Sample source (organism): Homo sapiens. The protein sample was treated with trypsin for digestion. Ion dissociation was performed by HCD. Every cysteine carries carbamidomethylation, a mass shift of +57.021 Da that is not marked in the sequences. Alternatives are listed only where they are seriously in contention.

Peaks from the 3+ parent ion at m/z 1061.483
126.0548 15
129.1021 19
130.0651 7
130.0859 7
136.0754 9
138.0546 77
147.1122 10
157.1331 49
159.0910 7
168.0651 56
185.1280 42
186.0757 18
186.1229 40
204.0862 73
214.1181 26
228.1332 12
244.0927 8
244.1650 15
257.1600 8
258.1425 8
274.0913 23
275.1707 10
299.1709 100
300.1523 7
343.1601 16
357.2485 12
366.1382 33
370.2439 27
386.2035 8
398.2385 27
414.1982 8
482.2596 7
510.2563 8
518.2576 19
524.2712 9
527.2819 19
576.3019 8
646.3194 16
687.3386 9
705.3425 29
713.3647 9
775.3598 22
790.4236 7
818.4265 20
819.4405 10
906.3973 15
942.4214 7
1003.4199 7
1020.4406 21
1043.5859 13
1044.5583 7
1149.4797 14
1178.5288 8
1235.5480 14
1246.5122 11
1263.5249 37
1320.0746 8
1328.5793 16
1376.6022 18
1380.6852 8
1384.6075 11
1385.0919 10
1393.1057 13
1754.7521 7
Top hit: ALNVEWDTDQQKTNYINENMEQNEQK
Est. probability: 99%
Other contenders: -
Mods: none
Cleavages seen: 16 of 25
Organism: Homo sapiens
Order not fixed by the main ion series: A1-L2, D7-K12, T13-Y15, N23-E24
Peak identities: y1 = 147.1122, y2 = 275.1707, y4 = 518.2576, y5 = 646.3194, y6 = 775.3598, y7 = 906.3973, y8 = 1020.4406, y9 = 1149.4797, y10 = 1263.5249, y11 = 1376.6022, y14 = 1754.7521, y20++ = 1235.5480, y21++ = 1328.5793, y22++ = 1393.1057, b2 = 185.1280, b3 = 299.1709, b4 = 398.2385, b5 = 527.2819, b6 = 713.3647, y1-H2O = 129.1021, y1-NH3 = 130.0859, y2-H2O = 257.1600, y2-NH3 = 258.1425, y3-H2O = 386.2035, y8-NH3 = 1003.4199, y10-NH3 = 1246.5122, y21-NH3++ = 1320.0746, y22-NH3++ = 1384.6075, b5-NH3 = 510.2563, a2 = 157.1331, a4 = 370.2439, int. NV-CO = 186.1229, int. NV = 214.1181, int. LN = 228.1332, int. DQ = 244.0927, int. NVE = 343.1601, imm Y = 136.0754, imm W = 159.0910